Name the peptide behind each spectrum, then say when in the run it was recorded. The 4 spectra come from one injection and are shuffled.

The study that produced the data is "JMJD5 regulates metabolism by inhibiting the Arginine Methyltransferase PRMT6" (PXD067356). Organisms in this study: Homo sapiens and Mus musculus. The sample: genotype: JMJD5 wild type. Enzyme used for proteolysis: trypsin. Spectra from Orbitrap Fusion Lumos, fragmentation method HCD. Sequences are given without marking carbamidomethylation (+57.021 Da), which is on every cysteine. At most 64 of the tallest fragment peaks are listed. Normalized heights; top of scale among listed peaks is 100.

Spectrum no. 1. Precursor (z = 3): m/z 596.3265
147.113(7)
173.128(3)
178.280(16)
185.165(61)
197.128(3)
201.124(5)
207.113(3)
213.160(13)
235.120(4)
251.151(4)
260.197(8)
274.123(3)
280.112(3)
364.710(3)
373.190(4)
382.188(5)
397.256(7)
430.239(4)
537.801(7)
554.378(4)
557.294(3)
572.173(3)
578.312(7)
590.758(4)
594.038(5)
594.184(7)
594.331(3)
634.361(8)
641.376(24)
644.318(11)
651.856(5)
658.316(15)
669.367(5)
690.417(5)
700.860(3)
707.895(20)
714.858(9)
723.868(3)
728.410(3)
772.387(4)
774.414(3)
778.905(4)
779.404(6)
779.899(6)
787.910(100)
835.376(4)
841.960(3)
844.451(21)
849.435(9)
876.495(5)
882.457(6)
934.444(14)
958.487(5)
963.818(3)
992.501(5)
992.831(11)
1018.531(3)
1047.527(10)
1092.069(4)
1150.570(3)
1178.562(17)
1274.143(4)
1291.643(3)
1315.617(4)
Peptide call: VICFIEREVPFHLK, 99%
Interpreted peaks: 147.113: y(1) | 260.197: y(2) | 397.256: y(3) | 641.376: y(5) | 634.361: y(10)^2 | 707.895: y(11)^2 | 787.910: y(12)^2 | 844.451: y(13)^2 | 213.160: b(2) | 373.190: b(3) | 1047.527: b(8) | 778.905: y(12)-H2O^2 | 779.404: y(12)-NH3^2 | 185.165: a(2) | 197.128: VP internal | 251.151: HL internal | 274.123: IC internal | 382.188: PFH internal | 779.899: y(12)-NH3^2 13C
tR = 41.6 min

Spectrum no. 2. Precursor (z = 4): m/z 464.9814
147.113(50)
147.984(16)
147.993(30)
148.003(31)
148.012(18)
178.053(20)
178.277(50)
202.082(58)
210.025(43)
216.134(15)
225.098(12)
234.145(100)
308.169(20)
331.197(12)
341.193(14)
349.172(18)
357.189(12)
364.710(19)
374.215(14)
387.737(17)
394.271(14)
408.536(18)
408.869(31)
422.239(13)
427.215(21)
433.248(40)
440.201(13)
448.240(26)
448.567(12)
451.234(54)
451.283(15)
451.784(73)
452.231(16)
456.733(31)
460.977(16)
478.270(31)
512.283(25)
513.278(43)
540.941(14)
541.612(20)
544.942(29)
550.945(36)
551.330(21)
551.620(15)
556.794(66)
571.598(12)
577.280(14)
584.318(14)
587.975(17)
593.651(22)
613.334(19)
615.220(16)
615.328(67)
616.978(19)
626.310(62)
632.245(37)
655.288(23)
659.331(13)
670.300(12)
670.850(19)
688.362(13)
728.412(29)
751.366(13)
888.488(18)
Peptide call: KGGNCDLSHQERLQSK, 99%
Interpreted peaks: 147.113: y(1) | 234.145: y(2) | 888.488: y(7) | 513.278: y(8)^2 | 556.794: y(9)^2 | 613.334: y(10)^2 | 670.850: y(11)^2 | 357.189: b(4) | 632.245: b(6) | 216.134: y(2)-H2O | 615.220: b(6)-NH3
Probably mixed in: SNLHAM[+15.9949]IK/2 at m/z 465.25, with 202.082: b(2) | 478.270: y(4) | 615.328: y(5) | 670.300: b(6) | 728.412: y(6)
tR = 15.7 min

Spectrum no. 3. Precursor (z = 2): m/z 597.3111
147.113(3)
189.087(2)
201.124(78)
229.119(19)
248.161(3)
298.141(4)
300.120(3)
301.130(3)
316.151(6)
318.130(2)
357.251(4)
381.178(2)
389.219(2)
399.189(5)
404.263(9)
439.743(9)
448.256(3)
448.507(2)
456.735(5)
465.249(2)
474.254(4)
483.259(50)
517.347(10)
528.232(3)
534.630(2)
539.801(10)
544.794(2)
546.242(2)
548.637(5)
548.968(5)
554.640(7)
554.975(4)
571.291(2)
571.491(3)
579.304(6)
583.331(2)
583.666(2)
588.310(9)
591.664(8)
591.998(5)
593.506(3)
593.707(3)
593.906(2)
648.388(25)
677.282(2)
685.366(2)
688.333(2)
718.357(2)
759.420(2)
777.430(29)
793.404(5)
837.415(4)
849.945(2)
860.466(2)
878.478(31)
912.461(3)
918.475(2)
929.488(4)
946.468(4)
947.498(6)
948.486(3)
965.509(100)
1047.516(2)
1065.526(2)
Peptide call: DISTEMIRTK, 99%
Interpreted peaks: 147.113: y(1) | 248.161: y(2) | 404.263: y(3) | 517.347: y(4) | 648.388: y(5) | 777.430: y(6) | 389.219: y(6)^2 | 878.478: y(7) | 439.743: y(7)^2 | 965.509: y(8) | 483.259: y(8)^2 | 539.801: y(9)^2 | 229.119: b(2) | 316.151: b(3) | 546.242: b(5) | 677.282: b(6) | 946.468: b(8) | 1047.516: b(9) | 759.420: y(6)-H2O | 860.466: y(7)-H2O | 947.498: y(8)-H2O | 948.486: y(8)-NH3 | 474.254: y(8)-H2O^2 | 298.141: b(3)-H2O | 399.189: b(4)-H2O | 528.232: b(5)-H2O | 201.124: a(2) | 918.475: a(8) | 588.310: prec-H2O^2 | 189.087: ST internal | 300.120: STE-H2O internal | 318.130: STE internal
tR = 28.5 min

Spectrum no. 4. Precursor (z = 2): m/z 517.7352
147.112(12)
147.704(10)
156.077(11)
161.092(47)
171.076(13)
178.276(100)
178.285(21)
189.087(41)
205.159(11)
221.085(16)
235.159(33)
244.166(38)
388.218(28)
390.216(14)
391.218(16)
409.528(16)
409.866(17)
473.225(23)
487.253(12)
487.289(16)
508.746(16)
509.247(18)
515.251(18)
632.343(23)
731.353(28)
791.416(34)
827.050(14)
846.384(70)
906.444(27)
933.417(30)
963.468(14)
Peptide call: TSDDEVGSPK, 99%
Interpreted peaks: 147.112: y(1) | 244.166: y(2) | 388.218: y(4) | 487.289: y(5) | 731.353: y(7) | 846.384: y(8) | 933.417: y(9) | 189.087: b(2) | 171.076: b(2)-H2O | 161.092: a(2)
tR = 9.6 min